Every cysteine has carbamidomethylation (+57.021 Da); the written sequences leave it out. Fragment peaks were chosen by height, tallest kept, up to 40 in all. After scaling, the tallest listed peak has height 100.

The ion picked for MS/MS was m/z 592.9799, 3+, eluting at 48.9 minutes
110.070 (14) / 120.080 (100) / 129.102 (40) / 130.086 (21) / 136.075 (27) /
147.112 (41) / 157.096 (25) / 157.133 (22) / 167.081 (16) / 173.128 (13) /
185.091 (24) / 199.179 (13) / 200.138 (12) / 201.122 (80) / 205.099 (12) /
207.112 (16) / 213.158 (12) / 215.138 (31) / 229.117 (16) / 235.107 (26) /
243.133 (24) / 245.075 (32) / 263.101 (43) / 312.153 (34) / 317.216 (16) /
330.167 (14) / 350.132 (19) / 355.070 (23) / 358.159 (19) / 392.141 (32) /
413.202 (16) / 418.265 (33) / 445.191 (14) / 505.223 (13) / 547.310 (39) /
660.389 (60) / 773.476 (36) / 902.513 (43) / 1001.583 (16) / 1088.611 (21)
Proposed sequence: FDELSPSVELLETGIK, very high, 99%
Chemical formula: C80H129N17O28; Monoisotopic mass: 1775.9193 Da; Share of listed intensity explained: 83%; Neutral mass: 1775.918 Da
Annotated peaks:
y1	147.11
y3	317.22
y4	418.27
y5	547.31
y6	660.39
y7	773.48
y8	902.51
y9	1001.58
y10	1088.61
b2	263.10
b3	392.14
b4	505.22
y1-18	129.10
y1-17	130.09
y4-17(2+)	201.12
a2	235.11
internal SP-28	157.10
internal SP-18	167.08
internal SP	185.09
internal EL-28	215.14
internal VE	229.12
internal EL	243.13
internal DE	245.08
internal ELS-18	312.15
internal ELS	330.17
internal DEL	358.16
internal PSVE	413.20
internal DELS	445.19
imm(F)	120.08

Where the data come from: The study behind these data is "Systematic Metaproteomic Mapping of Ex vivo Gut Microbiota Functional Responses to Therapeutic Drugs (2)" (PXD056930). Cleaved with trypsin. Fragmentation was carried out by HCD, with Orbitrap Exploris 480 as the instrument.